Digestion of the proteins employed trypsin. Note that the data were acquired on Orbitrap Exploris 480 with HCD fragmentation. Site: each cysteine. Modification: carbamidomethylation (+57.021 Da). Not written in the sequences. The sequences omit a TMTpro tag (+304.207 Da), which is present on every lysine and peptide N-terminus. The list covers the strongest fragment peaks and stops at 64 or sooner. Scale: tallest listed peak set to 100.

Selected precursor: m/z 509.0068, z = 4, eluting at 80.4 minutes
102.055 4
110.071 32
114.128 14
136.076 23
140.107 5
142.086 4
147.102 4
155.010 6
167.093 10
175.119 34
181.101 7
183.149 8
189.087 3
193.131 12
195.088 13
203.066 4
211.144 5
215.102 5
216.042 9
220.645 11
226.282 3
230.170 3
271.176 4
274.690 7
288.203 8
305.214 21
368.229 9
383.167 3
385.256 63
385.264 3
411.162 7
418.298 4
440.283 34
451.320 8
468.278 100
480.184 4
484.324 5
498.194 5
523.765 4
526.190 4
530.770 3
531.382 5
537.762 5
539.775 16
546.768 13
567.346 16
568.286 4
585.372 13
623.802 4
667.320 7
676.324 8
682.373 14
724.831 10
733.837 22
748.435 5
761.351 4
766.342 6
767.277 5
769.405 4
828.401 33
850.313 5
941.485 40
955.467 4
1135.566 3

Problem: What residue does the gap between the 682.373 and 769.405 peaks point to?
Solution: Difference 87.032, in line with serine (S) (residue mass 87.032).

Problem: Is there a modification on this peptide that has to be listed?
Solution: Yes, phosphorylation on Y9.

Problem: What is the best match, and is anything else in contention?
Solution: YVDSEGHLY(+79.97)TVPIR
Match probability: 0.99
Lower-ranked matches: none found

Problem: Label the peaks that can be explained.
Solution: Imm-E (102.06), Imm-H (110.07), Imm-Y (136.08), int(GH-CO) (167.09), y1 (175.12), int(PI-CO) (183.15), y3(2+) (193.13), int(GH) (195.09), int(DS) (203.07), int(PI) (211.14), int(VD) (215.10), Imm-Y(ph) (216.04), y2-NH3 (271.18), y2 (288.20), tag ion (305.21), y3-NH3 (368.23), y3 (385.26), int(SEGH) (411.16), a1 (440.28), b1 (468.28), y4 (484.32), y8-H2O(2+) (530.77), b7-H2O(2+) (537.76), y8(2+) (539.78), b7(2+) (546.77), b2 (567.35), y9(2+) (568.29), y5 (585.37), y10-H2O(2+) (623.80), y11-H2O(2+) (667.32), y11(2+) (676.32), b3 (682.37), b9(2+) (724.83), y12(2+) (733.84), b10-H2O(2+) (766.34), b4 (769.41), y6 (828.40), y7 (941.49), b6 (955.47), y9 (1135.57)

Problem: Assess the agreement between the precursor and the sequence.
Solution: Error in ppm: -0.5 (calculated m/z 509.0071).

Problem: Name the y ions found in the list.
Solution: y1, y2, y3, y4, y5, y6, y7, y8, y9, y11 and y12.